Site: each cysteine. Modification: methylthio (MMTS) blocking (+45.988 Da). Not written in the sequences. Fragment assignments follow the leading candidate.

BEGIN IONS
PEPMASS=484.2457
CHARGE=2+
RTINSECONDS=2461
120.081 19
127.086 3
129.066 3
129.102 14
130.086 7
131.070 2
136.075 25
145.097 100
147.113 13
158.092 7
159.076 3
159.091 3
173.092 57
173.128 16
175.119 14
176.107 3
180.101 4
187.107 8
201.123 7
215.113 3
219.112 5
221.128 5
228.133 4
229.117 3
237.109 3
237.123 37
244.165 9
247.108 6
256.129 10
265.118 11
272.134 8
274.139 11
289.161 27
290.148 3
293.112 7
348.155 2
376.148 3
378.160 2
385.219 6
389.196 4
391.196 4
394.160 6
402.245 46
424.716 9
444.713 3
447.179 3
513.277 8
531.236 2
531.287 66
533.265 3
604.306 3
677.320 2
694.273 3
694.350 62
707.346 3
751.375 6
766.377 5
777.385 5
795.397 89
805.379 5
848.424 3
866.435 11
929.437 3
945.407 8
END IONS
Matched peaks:
| m/z | ion |
|---|---|
| 175.119 | y1 |
| 289.161 | y3 |
| 402.245 | y4 |
| 531.287 | y5 |
| 694.350 | y6 |
| 795.397 | y7 |
| 866.435 | y8 |
| 173.092 | b2 |
| 274.139 | b3 |
| 158.092 | y1-NH3 |
| 215.113 | y2-NH3 |
| 272.134 | y3-NH3 |
| 385.219 | y4-NH3 |
| 513.277 | y5-H2O |
| 677.320 | y6-NH3 |
| 777.385 | y7-H2O |
| 389.196 | y7-H2O 2+ |
| 848.424 | y8-H2O |
| 424.716 | y8-H2O 2+ |
| 256.129 | b3-H2O |
| 145.097 | a2 |
| 228.133 | internal-LGG |
| 237.123 | internal-TY-CO |
| 247.108 | internal-TY-H2O |
| 265.118 | internal-TY |
| 293.112 | internal-YE |
| 376.148 | internal-TYE-H2O |
| 394.160 | internal-TYE |
| 136.075 | Y immonium |
Sequence: TATYELGGR (0.99)
Modified residues: none
Elemental formula: C41H66N12O15
Calculated monoisotopic mass: 966.4771 Da
Matched intensity: 78%
Bonds covered: 7 of 8
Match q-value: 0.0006

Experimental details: Sample origin: Marchantia polymorpha. Enzyme: trypsin. The measurements used Orbitrap Exploris 480 as the mass spectrometer and HCD for fragmentation.